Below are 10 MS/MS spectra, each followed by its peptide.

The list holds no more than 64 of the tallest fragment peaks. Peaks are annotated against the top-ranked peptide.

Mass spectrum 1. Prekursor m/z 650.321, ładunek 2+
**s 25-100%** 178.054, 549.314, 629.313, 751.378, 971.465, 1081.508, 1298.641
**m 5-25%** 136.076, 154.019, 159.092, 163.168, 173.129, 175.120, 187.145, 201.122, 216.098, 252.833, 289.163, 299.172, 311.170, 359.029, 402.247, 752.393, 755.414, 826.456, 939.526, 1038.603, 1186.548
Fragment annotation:
Imm-Y 136.076
a2 173.129
y1 175.120
b2 201.122
internal-SQ 216.098
y2 289.163
b3-H2O 311.170
y3 402.247
y4 549.314
y6 751.378
y8 971.465
y9-H2O 1081.508
y10 1186.548
Match: LSQGYSDFINR, firm, 99%

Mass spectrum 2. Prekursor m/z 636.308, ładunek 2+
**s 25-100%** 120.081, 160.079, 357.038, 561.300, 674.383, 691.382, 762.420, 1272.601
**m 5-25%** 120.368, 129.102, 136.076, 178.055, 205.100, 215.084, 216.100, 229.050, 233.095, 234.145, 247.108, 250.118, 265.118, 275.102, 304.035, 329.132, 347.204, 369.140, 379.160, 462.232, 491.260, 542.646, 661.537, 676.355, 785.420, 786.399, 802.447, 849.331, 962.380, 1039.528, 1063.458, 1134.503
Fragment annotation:
y1-H2O 129.102
Imm-Y 136.076
a2 205.100
b2-H2O 215.084
b2 233.095
y2 234.145
b3-H2O 329.132
internal-TNY 379.160
y4 491.260
y6 691.382
y7 762.420
y9 1039.528
Match: MTNYATVWASK, firm, 99%

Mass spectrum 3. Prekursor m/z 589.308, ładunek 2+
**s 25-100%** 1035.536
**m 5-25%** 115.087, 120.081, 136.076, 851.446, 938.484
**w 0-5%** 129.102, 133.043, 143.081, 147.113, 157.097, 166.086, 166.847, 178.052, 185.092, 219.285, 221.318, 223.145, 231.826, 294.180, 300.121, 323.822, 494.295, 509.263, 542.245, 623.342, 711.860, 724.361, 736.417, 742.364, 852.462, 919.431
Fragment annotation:
a2 115.087
Imm-F 120.081
y1-H2O 129.102
b2 143.081
y1 147.113
internal-PS-CO 157.097
internal-PS 185.092
y2 294.180
internal-PSD 300.121
y4 494.295
y9-H2O 2+ 509.263
internal-PSDLE 542.245
y5 623.342
y6 736.417
y7 851.446
y8 938.484
y9 1035.536
Match: AAPSDLESIFK, firm, 99%

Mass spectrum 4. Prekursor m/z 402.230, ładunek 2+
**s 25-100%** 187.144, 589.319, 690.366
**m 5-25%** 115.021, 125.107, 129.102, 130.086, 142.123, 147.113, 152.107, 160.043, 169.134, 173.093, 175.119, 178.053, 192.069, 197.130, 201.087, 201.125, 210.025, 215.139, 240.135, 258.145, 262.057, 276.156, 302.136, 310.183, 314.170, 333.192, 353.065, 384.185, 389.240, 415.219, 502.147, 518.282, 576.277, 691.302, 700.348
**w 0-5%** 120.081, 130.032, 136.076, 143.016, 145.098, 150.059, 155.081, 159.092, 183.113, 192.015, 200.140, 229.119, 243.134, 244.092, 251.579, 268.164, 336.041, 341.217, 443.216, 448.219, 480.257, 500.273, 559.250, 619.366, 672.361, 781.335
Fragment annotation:
y1-H2O 129.102
y1-NH3 130.086
internal-TA-CO 145.098
y1 147.113
internal-TA-H2O 155.081
internal-TA 173.093
a2 187.144
b2-H2O 197.130
internal-AE 201.087
b2 215.139
internal-EI 243.134
y2-H2O 258.145
b3-H2O 268.164
y2 276.156
internal-TAE 302.136
internal-AEI 314.170
y3 389.240
b4 415.219
internal-AEIE 443.216
y4-H2O 500.273
y4 518.282
y5 589.319
y6-H2O 672.361
y6 690.366
Match: LTAEIEK, firm, 99%

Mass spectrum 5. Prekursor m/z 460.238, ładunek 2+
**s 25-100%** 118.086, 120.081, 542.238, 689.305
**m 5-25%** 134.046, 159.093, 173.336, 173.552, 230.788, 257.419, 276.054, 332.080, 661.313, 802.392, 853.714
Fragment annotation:
y1 118.086
Imm-F 120.081
b4 542.238
a5 661.313
b5 689.305
b6 802.392
Match: FHEQFIV, good, 90%

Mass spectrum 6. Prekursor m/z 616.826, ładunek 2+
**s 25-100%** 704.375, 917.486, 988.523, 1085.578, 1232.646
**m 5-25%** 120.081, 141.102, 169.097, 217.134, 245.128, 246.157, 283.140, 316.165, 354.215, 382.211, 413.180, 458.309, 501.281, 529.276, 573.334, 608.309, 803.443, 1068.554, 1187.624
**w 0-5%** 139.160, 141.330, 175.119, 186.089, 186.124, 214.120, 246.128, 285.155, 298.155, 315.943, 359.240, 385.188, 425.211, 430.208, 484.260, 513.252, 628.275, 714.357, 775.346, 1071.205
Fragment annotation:
Imm-F 120.081
internal-PA-CO 141.102
internal-PA 169.097
y1 175.119
internal-AN 186.089
internal-NV-CO 186.124
internal-NV 214.120
a2 217.134
b2 245.128
y2 246.157
internal-PAN 283.140
internal-ANV 285.155
b3-H2O 298.155
b3 316.165
y3 359.240
internal-PANV 382.211
b4-NH3 413.180
b4 430.208
y4 458.309
a5 501.281
internal-PANVM 513.252
b5 529.276
y5 573.334
prec-NH3 2+ 608.309
internal-PANVMD 628.275
y6 704.375
b7 775.346
y7 803.443
y8 917.486
y9 988.523
y10-NH3 1068.554
y10 1085.578
prec 1232.646
Match: FPANVMDVIAR, firm, 99%

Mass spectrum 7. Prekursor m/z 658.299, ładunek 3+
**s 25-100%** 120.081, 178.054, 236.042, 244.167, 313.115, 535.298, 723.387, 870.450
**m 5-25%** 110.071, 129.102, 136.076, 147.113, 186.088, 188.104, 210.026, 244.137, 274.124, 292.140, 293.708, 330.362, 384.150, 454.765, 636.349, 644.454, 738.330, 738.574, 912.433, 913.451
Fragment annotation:
Imm-H 110.071
Imm-F 120.081
y1-H2O 129.102
y1 147.113
internal-GGA 186.088
a2 188.104
y2 244.167
internal-PGH 292.140
b4-NH3 313.115
b5-NH3 384.150
y5 535.298
y6 636.349
y7 723.387
y8 870.450
Match: QSGGAGEDC(+57.02)QIFSTPGHPK, good, 90%

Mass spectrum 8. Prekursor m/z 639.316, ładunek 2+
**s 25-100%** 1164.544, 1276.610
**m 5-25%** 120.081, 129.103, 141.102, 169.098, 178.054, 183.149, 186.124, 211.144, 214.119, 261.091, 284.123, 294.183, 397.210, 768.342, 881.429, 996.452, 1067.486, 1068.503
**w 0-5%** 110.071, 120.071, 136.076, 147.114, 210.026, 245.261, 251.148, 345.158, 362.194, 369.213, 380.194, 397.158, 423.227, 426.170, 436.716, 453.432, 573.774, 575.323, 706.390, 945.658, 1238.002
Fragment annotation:
Imm-F 120.081
y1-H2O 129.103
internal-PA-CO 141.102
y1 147.114
internal-PA 169.098
a2 183.149
b2 211.144
internal-PAD 284.123
y2 294.183
a4 369.213
b4 397.210
y3 423.227
y10-H2O 2+ 573.774
y6 768.342
y7 881.429
y8 996.452
y9 1067.486
y10 1164.544
Match: LPADITEDEFK, firm, 99%

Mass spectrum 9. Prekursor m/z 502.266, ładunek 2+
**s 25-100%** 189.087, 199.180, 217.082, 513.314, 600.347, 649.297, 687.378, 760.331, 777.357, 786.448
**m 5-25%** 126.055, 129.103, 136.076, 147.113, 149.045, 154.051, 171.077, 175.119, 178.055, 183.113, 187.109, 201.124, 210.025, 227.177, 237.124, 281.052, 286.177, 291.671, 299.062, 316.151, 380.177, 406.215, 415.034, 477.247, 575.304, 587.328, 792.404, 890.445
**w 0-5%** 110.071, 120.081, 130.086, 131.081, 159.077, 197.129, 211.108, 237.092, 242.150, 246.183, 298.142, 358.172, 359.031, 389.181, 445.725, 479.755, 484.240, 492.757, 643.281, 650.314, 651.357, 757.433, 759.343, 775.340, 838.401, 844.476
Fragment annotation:
y1-H2O 129.103
y1-NH3 130.086
y1 147.113
a2 199.180
b2 227.177
y2 246.183
y6-H2O 2+ 316.151
y7-H2O 2+ 380.177
y7 2+ 389.181
y3 406.215
y8 2+ 445.725
y4 477.247
y6 649.297
y7-H2O 759.343
y7-NH3 760.331
y7 777.357
y8 890.445
Match: ILQGDAC(+57.02)VK, firm, 99%

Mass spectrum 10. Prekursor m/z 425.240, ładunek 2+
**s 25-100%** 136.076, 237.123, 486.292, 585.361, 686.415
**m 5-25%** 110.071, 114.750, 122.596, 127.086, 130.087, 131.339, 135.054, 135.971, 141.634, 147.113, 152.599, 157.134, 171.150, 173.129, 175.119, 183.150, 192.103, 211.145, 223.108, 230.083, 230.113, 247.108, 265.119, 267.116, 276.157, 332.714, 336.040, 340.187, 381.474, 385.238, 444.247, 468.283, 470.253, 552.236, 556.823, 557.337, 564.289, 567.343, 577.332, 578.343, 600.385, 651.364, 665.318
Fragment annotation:
y1-NH3 130.087
Imm-Y 136.076
y1 147.113
internal-PL-CO 183.150
internal-PL 211.145
a2 237.123
b2-H2O 247.108
b2 265.119
y2 276.157
internal-PLE 340.187
y4-H2O 468.283
y4 486.292
y5-H2O 567.343
y5 585.361
y6 686.415
Match: YTVPLEK, firm, 98%

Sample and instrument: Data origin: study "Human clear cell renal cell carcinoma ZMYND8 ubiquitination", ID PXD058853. Source species: Homo sapiens. 293T cells expressing HA- or Flag-tagged ZMYND8, ubiquitin and SPOP; anti-HA/anti-Flag agarose pull-down, SDS elution, trypsin digestion; EASY-nLC 1200 reversed-phase nanoLC, Orbitrap Exploris 480, HCD MS/MS, data-dependent acquisition. Enzyme used for proteolysis: trypsin. The peak lists were processed by MaxQuant, which moves fragments of known charge to their 1+ m/z.